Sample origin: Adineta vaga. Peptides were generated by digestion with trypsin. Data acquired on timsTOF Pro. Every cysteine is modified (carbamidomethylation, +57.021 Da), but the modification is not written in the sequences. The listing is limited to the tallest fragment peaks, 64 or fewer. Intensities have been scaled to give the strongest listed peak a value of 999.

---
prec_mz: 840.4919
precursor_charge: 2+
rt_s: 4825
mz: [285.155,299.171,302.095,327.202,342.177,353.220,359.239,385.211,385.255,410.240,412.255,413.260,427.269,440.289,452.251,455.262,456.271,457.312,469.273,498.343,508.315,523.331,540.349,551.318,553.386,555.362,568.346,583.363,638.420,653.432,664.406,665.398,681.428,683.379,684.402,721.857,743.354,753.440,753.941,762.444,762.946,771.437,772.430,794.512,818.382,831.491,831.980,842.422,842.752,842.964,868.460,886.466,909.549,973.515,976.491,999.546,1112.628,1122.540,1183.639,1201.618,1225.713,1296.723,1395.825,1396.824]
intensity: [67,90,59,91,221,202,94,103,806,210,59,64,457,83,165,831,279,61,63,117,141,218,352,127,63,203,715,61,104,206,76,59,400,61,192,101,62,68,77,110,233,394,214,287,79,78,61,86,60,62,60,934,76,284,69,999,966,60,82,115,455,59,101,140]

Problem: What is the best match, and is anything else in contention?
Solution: GVQGLIIIDSEGIPIR (0.99)

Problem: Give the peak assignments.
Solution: 999.546 [y9]; 1112.628 [y10]; 886.466 [y8]; 455.262 [b5]; 385.255 [y3]; 568.346 [b6]; 427.269 [a5]; 1225.713 [y11]; 681.428 [b7]; 771.437 [y7]; 540.349 [a6]; 794.512 [b8]; 342.177 [b4]; 653.432 [a7]; 555.362 [y5]; 684.402 [y6]; 1396.824 [y13 isotope]; 551.318 [b6-17]; 498.343 [y4]; 762.444 [y14^2+]; 1395.825 [y13]; 299.171 [internal QGL]; 831.491 [precursor-18^2+]; 664.406 [b7-17]; 909.549 [b9]; 285.155 [b3]; 831.980 [precursor-17^2+]; 868.460 [y8-18]; 412.255 [internal QGLI]

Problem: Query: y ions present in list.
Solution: y3, y4, y5, y6, y7, y8, y9, y10, y11, y13 and y14.

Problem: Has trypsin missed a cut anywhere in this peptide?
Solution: None.